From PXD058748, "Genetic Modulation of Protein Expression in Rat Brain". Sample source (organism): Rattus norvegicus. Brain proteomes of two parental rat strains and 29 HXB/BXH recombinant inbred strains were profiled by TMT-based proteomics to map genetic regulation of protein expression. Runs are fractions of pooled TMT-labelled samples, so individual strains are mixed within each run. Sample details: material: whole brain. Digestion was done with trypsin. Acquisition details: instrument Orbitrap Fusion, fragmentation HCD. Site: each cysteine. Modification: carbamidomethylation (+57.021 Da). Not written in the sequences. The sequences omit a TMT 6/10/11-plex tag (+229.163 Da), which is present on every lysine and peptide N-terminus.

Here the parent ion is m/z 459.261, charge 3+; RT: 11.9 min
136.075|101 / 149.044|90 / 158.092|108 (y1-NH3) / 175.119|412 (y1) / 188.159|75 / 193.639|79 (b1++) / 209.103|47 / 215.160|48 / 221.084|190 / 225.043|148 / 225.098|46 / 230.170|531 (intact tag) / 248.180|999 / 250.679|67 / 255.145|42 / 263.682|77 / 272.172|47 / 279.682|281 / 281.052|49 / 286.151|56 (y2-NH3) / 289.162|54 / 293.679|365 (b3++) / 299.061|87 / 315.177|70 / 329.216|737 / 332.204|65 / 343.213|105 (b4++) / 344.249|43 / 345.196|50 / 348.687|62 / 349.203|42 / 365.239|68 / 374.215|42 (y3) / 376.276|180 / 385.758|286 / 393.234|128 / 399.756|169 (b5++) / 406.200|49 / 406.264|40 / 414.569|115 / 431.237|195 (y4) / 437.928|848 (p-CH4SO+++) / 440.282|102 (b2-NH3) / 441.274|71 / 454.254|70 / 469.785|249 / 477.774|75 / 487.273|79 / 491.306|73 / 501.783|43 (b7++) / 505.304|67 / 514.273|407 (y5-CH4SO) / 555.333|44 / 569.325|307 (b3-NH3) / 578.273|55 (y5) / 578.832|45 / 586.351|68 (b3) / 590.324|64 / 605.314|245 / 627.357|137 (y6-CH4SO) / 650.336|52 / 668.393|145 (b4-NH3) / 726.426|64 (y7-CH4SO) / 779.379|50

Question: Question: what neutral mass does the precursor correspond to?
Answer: 1374.761 Da; that is (m/z − 1.00728) times 3.

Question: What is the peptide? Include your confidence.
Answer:
- RAEVLM(ox)GAQR [99%]